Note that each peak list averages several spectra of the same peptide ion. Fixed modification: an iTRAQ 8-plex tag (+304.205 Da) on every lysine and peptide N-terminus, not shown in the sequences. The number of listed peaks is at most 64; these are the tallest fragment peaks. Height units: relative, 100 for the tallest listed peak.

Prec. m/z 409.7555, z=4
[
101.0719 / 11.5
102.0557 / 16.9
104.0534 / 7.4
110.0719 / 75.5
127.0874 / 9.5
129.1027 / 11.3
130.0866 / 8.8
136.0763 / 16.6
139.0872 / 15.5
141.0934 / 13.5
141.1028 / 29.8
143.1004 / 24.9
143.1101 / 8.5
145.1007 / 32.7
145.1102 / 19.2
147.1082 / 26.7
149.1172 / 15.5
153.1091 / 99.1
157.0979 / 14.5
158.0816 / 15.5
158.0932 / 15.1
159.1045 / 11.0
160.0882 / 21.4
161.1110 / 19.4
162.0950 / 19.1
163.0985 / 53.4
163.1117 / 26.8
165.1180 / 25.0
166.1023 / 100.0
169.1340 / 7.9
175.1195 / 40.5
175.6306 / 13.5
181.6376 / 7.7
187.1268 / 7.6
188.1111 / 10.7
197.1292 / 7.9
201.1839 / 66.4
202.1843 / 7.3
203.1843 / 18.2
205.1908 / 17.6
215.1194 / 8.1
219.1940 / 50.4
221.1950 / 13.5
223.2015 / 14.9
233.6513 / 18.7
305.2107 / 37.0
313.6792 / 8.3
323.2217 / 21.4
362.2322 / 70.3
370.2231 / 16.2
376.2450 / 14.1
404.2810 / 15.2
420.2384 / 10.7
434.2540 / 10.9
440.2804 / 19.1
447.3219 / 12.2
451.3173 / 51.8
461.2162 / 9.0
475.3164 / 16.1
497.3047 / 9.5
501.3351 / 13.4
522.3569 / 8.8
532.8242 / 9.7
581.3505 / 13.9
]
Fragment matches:
- 175.1195: y1
- 497.3047: y6++
- 532.8242: y7++
- 581.3505: y8++
- 362.2322: b1
- 475.3164: b2
- 158.0932: y1-NH3
- 447.3219: a2
- 305.2107: cleaved tag
Suggested sequence: GIPADKISAR
Confidence: 90%
Monoisotopic mass: 1634.9929 Da
Share of listed intensity explained: 16%
Bonds covered: 5 of 9
Protein match: Outer membrane protein A (ompA, P0A910)
Order taken from the database: D5-A9

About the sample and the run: Sample: Escherichia coli. Peptides were fragmented with HCD.